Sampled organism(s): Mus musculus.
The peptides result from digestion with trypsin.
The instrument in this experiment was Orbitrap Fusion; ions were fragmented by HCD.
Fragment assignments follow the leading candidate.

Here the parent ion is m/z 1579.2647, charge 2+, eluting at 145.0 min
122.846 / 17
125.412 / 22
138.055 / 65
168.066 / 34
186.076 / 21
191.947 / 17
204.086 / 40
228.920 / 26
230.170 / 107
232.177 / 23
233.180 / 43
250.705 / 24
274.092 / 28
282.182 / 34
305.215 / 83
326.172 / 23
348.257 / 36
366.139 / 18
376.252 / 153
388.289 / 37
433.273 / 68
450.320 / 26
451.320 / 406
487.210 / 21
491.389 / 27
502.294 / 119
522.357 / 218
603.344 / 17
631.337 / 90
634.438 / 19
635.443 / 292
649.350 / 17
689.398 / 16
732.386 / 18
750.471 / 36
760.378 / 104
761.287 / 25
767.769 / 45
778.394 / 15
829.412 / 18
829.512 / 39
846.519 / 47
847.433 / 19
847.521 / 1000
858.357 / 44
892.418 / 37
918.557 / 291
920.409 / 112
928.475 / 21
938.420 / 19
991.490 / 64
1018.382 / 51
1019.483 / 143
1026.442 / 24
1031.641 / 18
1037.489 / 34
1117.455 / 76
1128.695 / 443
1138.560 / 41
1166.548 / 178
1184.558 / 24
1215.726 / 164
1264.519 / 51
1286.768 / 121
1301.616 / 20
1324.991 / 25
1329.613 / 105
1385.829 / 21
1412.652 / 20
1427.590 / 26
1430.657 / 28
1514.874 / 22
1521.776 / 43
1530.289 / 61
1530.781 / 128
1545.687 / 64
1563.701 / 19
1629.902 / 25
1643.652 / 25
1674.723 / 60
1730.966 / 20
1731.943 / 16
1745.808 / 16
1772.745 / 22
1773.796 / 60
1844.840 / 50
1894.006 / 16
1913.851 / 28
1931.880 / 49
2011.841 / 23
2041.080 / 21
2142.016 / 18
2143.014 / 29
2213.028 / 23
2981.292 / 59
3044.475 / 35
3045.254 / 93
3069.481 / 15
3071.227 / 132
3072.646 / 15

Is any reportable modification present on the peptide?
Yes. What should be reported: a TMTpro tag on the N-terminus, phosphorylation on S3, carbamidomethylation on C6 and a TMTpro tag on K23.

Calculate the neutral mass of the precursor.
3156.515 Da. Working: subtract the proton mass 1.00728 from the m/z, then multiply by 2.

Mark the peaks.
451.32 y1 +K[+304.2071]
522.36 y2 +A
635.44 y3 +L
750.47 y4 +D
847.52 y5 +P
918.56 y6 +A
1031.64 y7 +L
1128.70 y8 +P
1215.73 y9 +S
1286.77 y10 +A
1385.83 y11 +V
1514.87 y12 +E
1629.90 y13 +D
1894.01 y15 +YT
2041.08 y16 +F
376.25 b1 +[+304.2071]-A
433.27 b2 +G
858.36 b5 +S[+79.9663]EE
1018.38 b6 +C[+57.0215]
1117.46 b7 +V
1264.52 b8 +F
1427.59 b9 +Y
1643.65 b11 +TD
829.51 y5-H2O
502.29 b3-H3PO4
631.34 b4-H3PO4
760.38 b5-H3PO4
920.41 b6-H3PO4
1019.48 b7-H3PO4
1166.55 b8-H3PO4
1329.61 b9-H3PO4
1430.66 b10-H3PO4
1545.69 b11-H3PO4
1674.72 b12-H3PO4
1773.80 b13-H3PO4
1844.84 b14-H3PO4
1931.88 b15-H3PO4
2011.84 b15-H2O
2142.02 b17-H3PO4
2213.03 b18-H3PO4
348.26 a1
1530.29 parent-H3PO4^2
282.18 internal PLA
326.17 internal PDL
305.22 intact tag
1530.78 parent-H3PO4^2+i
2143.01 b17-H3PO4+i

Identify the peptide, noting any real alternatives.
[+304.2071]-AGS[+79.9663]EEC[+57.0215]VFYTDEVASPLAPDLAK[+304.2071] - 99%

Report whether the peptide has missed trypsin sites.
No missed cleavages.

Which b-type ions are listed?
b1, b2, b5, b6, b7, b8, b9 and b11.

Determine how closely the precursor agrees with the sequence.
Expected m/z 1579.2684; deviation -2.4 ppm.